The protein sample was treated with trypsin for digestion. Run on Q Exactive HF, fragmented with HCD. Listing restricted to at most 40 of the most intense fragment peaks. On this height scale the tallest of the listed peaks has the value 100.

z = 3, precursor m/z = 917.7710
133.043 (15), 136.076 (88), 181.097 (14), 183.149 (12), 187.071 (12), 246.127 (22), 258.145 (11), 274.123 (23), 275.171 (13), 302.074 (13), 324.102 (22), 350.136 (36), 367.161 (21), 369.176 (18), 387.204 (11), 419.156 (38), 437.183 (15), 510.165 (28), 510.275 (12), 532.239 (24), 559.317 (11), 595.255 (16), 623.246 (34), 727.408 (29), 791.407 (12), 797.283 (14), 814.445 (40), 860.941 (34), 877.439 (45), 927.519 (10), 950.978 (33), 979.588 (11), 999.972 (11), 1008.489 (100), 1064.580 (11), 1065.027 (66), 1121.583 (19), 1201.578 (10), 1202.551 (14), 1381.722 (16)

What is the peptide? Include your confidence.
DAYC[Carbamidomethyl]LLN[Deamidated]FGDSITTDHISPAGNIQK
Estimated probability: 99%

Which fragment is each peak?
ion	m/z
Imm-C(cam)	133.043
Imm-Y	136.076
b2	187.071
int C[Carbamidomethyl]L-CO	246.127
y2-NH3	258.145
int C[Carbamidomethyl]L	274.123
y2	275.171
int YC[Carbamidomethyl]	324.102
b3	350.136
int C[Carbamidomethyl]LL	387.204
int YC[Carbamidomethyl]L	437.183
b4	510.165
y5	559.317
a5	595.255
b5	623.246
y7	727.408
y15(2+)	791.407
y8	814.445
y17(2+)	877.439
y9	927.519
y18(2+)	950.978
y19-NH3(2+)	999.972
y19(2+)	1008.489
y10	1064.580
y20(2+)	1065.027
y21(2+)	1121.583
y22(2+)	1201.578
y13	1381.722

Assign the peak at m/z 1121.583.
Peak m/z 1121.583 -> y21(2+): the last 21 residues (LLNFGDSITTDHISPAGNIQK), charge 2+.

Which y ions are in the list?
y2, y5, y7, y8, y9, y10, y13, y15, y17, y18, y19, y20, y21 and y22.

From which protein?
Aconitate hydratase 3, mitochondrial (ACO3, Q9SIB9), residues 760 to 784; the same sequence is also encoded elsewhere (other genes: 2).

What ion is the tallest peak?
m/z 1008.489: y19(2+), the last 19 residues (NFGDSITTDHISPAGNIQK), charge 2+.